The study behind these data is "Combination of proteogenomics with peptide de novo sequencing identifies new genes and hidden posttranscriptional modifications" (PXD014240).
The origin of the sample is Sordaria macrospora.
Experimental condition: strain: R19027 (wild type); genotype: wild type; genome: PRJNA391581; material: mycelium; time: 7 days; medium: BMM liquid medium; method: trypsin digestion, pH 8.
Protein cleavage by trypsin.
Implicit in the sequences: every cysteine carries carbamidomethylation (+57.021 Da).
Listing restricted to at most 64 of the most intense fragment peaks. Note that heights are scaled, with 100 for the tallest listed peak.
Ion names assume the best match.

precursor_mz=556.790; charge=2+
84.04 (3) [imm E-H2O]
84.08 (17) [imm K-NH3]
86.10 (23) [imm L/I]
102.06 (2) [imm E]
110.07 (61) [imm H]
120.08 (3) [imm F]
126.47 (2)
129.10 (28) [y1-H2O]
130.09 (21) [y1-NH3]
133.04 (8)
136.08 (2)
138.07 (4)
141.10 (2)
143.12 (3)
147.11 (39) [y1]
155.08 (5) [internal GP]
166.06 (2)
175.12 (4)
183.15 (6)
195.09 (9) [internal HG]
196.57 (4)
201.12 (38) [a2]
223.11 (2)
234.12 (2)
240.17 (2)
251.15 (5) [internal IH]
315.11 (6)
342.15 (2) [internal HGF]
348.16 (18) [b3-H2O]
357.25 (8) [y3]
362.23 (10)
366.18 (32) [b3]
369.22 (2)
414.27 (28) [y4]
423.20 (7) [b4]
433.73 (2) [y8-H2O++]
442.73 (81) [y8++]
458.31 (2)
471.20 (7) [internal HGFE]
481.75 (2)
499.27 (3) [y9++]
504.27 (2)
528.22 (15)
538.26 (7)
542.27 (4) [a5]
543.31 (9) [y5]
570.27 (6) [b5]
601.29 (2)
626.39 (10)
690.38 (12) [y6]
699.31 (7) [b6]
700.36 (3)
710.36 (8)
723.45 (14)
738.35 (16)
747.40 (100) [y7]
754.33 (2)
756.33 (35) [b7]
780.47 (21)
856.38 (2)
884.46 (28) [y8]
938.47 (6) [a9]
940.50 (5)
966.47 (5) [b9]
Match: DIHGFEGPIK
Posterior probability: 0.99
Elemental formula: C51H77N13O15
Calculated mass: 1111.5662 Da
Share of listed intensity explained: 79%
Cleavages seen: 8 of 9
Protein match: Glucose-methanol-choline oxidoreductase N-terminal domain-containing protein (SMACR_06860, A0A8S8Z9Q7)
Taxon: Sordaria macrospora
Precursor neutral mass: 1111.565 Da